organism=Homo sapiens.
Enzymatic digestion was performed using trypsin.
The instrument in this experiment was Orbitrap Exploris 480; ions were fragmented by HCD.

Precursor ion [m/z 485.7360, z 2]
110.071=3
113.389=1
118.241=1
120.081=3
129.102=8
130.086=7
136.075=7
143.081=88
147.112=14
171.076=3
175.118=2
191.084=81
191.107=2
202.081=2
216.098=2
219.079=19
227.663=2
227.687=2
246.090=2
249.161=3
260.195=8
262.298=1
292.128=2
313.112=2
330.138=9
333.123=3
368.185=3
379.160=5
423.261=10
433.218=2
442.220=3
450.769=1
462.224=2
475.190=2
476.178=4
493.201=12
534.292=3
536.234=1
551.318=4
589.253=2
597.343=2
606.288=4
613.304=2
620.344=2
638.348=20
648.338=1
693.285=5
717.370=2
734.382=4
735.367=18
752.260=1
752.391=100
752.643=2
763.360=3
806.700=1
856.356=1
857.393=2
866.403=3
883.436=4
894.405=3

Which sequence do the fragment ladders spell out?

With m/z 485.7360 and charge 2+, the precursor has a neutral mass of 969.457 Da.

In the y series, reading runs from the C-terminus and begins at water plus a proton (19.018):
y1 147.112: +128.094 = K
y2 260.195: +113.083 = L/I
y3 423.261: +163.066 = Y
y4 551.318: +128.057 = Q
y5 638.348: +87.030 = S
y6 752.391: +114.043 = N
y7 883.436: +131.045 = M
Whole peptide (MH+) minus the last y ion: 87.03 = S

b ladder (N-terminus first), start = proton (1.007):
b2 219.079: +218.072 = maybe A + M(+15.99), or M + S; order not shown
b3 333.123: +114.044 = N

The sequence assigned to this spectrum is SMNSQYLK, and its computed mass is 969.459 Da. Note that the steps do not separate L from I.

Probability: 99%
Interpreted peaks:
129.102	y1-H2O
130.086	y1-NH3
136.075	immonium Y
147.112	y1
191.084	a2
202.081	int NS
216.098	int SQ
219.079	b2
246.090	int MN
260.195	y2
292.128	int QY
330.138	int NSQ
333.123	b3
368.185	y6-NH3²⁺
379.160	int SQY
423.261	y3
433.218	y7-H2O²⁺
442.220	y7²⁺
493.201	int NSQY
534.292	y4-NH3
551.318	y4
620.344	y5-H2O
638.348	y5
734.382	y6-H2O
735.367	y6-NH3
752.391	y6
866.403	y7-NH3
883.436	y7